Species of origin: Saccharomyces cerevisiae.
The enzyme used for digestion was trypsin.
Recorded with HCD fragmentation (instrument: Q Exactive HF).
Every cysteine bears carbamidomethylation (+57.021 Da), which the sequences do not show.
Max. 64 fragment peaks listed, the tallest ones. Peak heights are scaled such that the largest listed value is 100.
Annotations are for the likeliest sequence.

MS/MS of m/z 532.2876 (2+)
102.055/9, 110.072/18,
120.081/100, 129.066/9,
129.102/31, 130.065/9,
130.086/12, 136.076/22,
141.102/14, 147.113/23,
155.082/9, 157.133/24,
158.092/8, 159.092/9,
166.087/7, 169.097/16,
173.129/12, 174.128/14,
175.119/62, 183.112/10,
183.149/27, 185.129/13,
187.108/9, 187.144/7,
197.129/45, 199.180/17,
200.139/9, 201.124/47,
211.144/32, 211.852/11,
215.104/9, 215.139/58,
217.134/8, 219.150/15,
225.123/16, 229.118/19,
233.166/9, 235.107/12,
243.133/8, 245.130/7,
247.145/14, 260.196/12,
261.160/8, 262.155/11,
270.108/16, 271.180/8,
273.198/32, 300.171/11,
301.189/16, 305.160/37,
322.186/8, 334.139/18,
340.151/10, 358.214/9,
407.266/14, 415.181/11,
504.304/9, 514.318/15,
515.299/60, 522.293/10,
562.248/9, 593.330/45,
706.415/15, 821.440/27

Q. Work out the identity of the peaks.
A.
102.055,a1
120.081,immonium F
129.102,y1-18
130.086,y1-17
147.113,y1
215.139,a2
225.123,b2-18
243.133,b2
260.196,y2
334.139,int. ADF
340.151,b3-18
407.266,y3
415.181,int. DIAD
522.293,y4
593.330,y5
706.415,y6
821.440,y7

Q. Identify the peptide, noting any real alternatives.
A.
1. EIDIADFIK	0.99

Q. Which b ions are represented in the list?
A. b2.